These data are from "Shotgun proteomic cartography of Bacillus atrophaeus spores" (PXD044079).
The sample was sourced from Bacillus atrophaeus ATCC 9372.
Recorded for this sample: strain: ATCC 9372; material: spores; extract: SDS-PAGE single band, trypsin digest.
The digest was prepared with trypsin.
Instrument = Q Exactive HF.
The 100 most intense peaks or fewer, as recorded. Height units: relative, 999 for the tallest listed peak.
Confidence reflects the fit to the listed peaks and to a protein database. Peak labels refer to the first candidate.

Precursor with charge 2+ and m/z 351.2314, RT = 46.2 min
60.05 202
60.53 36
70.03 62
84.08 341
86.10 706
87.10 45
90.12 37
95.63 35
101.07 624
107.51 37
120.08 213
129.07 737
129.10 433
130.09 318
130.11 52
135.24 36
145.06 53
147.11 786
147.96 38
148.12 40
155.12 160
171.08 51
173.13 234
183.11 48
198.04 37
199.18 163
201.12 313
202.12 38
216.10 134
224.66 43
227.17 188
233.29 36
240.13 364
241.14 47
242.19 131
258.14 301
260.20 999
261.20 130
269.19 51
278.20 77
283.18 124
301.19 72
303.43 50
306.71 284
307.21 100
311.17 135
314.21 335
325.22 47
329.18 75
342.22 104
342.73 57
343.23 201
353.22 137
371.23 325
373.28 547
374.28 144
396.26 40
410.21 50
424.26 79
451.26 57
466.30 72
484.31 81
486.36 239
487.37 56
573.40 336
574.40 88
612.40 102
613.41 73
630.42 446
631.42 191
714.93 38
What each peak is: y(1)+ +K at 147.11, y(2)+ +L at 260.20, y(3)+ +I at 373.28, y(4)+ +L at 486.36, y(5)+ +S at 573.40, y(6)+ +G at 630.42, b(2)+ +AG at 129.07, b(3)+ +S at 216.10, b(4)+ +L at 329.18, y(1)-H2O+ at 129.10, y(1)-NH3+ at 130.09, y(2)-H2O+ at 242.19, y(5)-H2O++ at 278.20, y(6)-H2O+ at 612.40, y(6)-H2O++ at 306.71, b(4)-H2O+ at 311.17, b(5)-H2O+ at 424.26, a(2)+ at 101.07, a(4)+ at 301.19, parent-H2O++ at 342.22, int. GS at 145.06, int. SL-CO at 173.13, int. SL-H2O at 183.11, int. LI-CO at 199.18, int. SL at 201.12, int. LI at 227.17, int. GSL-H2O at 240.13, int. GSL at 258.14, int. SLI at 314.21, int. GSLI at 371.23, imm S at 60.05, imm K-NH3 at 84.08, imm L/I at 86.10, imm L/I 13C at 87.10, y(1)-H2O+ 13C at 130.11, y(1)+ 13C at 148.12, int. GSL-H2O 13C at 241.14, y(2)+ 13C at 261.20, y(6)-H2O++ 13C at 307.21, parent-H2O++ 13C at 342.73, y(3)+ 13C at 374.28, y(4)+ 13C at 487.37, y(5)+ 13C at 574.40, y(6)-H2O+ 13C at 613.41, y(6)+ 13C at 631.42
Putative peptide: AGSLILK (0.99)
PTMs: none
Precursor mass error: -0.1 ppm
Explained intensity: 86%
Protein's organism: Bacillus atrophaeus